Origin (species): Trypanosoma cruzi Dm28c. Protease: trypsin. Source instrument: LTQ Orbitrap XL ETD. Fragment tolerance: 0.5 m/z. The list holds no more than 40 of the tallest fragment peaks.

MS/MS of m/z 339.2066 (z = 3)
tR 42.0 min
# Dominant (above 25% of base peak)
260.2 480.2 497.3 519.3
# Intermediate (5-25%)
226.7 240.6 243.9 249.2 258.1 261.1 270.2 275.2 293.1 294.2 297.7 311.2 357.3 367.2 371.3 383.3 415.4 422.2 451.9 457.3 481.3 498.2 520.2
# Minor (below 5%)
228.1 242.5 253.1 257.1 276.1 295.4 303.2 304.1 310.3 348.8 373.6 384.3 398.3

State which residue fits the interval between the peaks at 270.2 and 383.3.
Taking the difference yields 113.1, in agreement with leucine or isoleucine (L/I), residue mass 113.1.

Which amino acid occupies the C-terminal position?
It is lysine (K).

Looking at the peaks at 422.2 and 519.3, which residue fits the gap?
The residue matching the gap of 97.1 is proline (P), residue mass 97.1.

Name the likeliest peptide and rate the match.
LRLNPFQK
Est. probability: 0.99

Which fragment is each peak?
b4-NH3(2+) or b4-H2O(2+)	240.6
b4(2+)	249.2
b2-NH3	253.1
y2-NH3	258.1
y4(2+)	260.2
b2	270.2
y2	275.2
b3	383.3
y3	422.2
b4-NH3	480.2
b4-NH3 isotope	481.3
b4	497.3
b4 isotope	498.2
y4	519.3
y4 isotope	520.2

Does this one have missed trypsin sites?
It contains 1, located after R2.

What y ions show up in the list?
y2, y3 and y4.

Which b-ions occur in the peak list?
b2, b3 and b4.

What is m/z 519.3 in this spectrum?
m/z: 519.3 | Ion: y4 | Description: the last 4 residues (PFQK), charge 1+